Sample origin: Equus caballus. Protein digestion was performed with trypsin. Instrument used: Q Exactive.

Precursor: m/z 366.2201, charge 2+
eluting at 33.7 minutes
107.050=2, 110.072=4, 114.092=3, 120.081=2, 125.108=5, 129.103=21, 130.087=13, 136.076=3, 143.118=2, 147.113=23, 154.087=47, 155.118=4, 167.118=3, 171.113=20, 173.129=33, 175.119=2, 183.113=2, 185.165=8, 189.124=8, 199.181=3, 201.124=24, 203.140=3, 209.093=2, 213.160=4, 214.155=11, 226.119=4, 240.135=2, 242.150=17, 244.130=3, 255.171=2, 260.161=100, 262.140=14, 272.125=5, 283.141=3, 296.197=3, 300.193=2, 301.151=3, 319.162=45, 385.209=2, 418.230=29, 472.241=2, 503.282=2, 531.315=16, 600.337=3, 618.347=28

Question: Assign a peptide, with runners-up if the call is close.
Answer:
* LSLVGDK | confident, 99%

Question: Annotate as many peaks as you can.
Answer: 129.103 [y1-18] | 130.087 [y1-17] | 147.113 [y1] | 173.129 [a2] | 183.113 [b2-18] | 185.165 [internal LV-28] | 201.124 [b2] | 213.160 [internal LV] | 244.130 [y2-18] | 262.140 [y2] | 272.125 [internal VGD] | 296.197 [b3-18] | 300.193 [internal SLV] | 301.151 [y3-18] | 319.162 [y3] | 385.209 [internal LVGD] | 418.230 [y4] | 531.315 [y5] | 600.337 [y6-18] | 618.347 [y6]

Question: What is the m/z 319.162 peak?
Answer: Ion y3 is the peak at m/z 319.162: the last 3 residues (GDK), charge 1+.

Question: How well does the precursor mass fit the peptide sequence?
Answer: Theory gives m/z 366.2185; the error is then +4.3 ppm.

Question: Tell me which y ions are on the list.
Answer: y1, y2, y3, y4, y5 and y6.

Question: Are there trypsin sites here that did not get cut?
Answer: Zero.